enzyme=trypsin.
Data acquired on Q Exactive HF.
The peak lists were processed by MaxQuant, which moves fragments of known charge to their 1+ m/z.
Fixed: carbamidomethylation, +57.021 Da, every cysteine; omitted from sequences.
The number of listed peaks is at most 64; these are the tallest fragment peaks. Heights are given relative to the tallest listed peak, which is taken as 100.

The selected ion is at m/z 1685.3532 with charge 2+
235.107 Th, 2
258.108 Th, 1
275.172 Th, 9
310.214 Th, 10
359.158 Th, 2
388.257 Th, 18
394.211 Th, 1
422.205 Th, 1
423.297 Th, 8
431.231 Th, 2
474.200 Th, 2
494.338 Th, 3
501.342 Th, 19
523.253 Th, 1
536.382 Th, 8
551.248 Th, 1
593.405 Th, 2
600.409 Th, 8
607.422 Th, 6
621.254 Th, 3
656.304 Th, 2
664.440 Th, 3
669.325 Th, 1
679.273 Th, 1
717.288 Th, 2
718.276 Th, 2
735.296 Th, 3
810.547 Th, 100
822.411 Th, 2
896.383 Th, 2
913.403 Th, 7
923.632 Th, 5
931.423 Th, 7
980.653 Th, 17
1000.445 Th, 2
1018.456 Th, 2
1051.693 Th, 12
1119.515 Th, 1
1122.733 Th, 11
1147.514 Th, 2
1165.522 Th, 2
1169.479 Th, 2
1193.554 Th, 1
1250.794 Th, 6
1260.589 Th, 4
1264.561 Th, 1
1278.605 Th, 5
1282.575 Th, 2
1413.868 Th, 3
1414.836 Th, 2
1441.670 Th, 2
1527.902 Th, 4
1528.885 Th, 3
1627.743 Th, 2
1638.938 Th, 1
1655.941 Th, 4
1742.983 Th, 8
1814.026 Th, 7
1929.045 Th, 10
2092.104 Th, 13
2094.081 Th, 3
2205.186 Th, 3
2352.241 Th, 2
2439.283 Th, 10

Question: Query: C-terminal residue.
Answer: Lysine, i.e. K.

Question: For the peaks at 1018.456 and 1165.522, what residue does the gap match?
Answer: The gap equals 147.066 and corresponds to phenylalanine (F), which has a residue mass of 147.068.

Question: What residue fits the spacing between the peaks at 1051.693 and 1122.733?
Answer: Peak-to-peak difference 71.040; matches alanine (A), residue mass 71.037.

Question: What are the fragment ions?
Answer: 275.17 (y_3 +AGK) | 388.26 (y_4 +L) | 501.34 (y_5 +I) | 600.41 (y_6 +V) | 810.55 (y_8 +PL) | 923.63 (y_9 +I) | 980.65 (y_10 +G) | 1051.69 (y_11 +A) | 1122.73 (y_12 +A) | 1250.79 (y_13 +Q) | 1413.87 (y_14 +Y) | 1527.90 (y_15 +N) | 1655.94 (y_16 +Q) | 1742.98 (y_17 +S) | 1814.03 (y_18 +A) | 1929.05 (y_19 +D) | 2092.10 (y_20 +Y) | 2205.19 (y_21 +I) | 2352.24 (y_22 +F) | 2439.28 (y_23 +S) | 621.25 (b_5) | 735.30 (b_7 +GG) | 931.42 (b_9 +PV) | 1018.46 (b_10 +S) | 1165.52 (b_11 +F) | 1278.61 (b_12 +I) | 1441.67 (b_13 +Y) | 1627.74 (b_15 +DA) | 1638.94 (y_16-NH3) | 474.20 (b_4-H2O) | 717.29 (b_7-H2O) | 718.28 (b_7-NH3) | 913.40 (b_9-H2O) | 1000.45 (b_10-H2O) | 1147.51 (b_11-H2O) | 1260.59 (b_12-H2O) | 235.11 (a_2) | 258.11 (QE internal) | 310.21 (PLV internal) | 359.16 (TQE internal) | 423.30 (IPLV internal) | 431.23 (PVSF internal) | 536.38 (PLVIL internal) | 607.42 (PLVILA internal)

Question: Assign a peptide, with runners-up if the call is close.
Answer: {"DFTQEGGPVSFIYDASQNYQAAGIPLVILAGK": "high"}